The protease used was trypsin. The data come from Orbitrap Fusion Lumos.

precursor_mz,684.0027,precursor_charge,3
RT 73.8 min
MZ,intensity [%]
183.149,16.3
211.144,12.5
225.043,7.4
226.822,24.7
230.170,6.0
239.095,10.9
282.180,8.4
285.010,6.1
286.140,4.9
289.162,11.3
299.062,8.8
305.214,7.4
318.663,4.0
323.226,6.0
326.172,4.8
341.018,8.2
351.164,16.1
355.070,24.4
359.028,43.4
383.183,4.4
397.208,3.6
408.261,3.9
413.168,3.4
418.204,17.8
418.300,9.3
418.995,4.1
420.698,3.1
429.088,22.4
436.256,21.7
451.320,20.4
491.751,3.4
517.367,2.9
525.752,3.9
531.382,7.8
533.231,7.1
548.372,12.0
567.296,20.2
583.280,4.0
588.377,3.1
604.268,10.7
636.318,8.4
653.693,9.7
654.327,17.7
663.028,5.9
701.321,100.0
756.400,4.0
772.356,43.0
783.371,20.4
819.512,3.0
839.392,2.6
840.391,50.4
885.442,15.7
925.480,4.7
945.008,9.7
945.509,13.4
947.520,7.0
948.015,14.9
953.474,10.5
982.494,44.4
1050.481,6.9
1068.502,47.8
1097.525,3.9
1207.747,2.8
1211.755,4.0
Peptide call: (+304.21)-MMSEGLDPLAPADENR (0.99)
PTMs: a TMTpro tag on the N-terminus | Calculated monoisotopic mass: 2048.9832 Da | Matched intensity: 62% | Cleavages seen: 14 of 15 | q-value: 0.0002 | Neutral mass: 2048.986 Da
Peak annotations: 183.15 internal PL-CO, 211.14 internal PL, 282.18 internal PLA, 286.14 internal GLD, 289.16 y2, 305.21 tag ion, 326.17 internal LDP, 351.16 y6^2+, 397.21 internal DPLA, 408.26 a1, 413.17 internal PADE, 418.20 y3, 436.26 b1, 491.75 y9^2+, 533.23 y4, 567.30 b2, 604.27 y5, 636.32 b3-H2O, 654.33 b3, 701.32 y6, 772.36 y7, 783.37 b4, 840.39 b5, 885.44 y8, 925.48 a6, 953.47 b6, 982.49 y9, 1068.50 b7, 1097.53 y10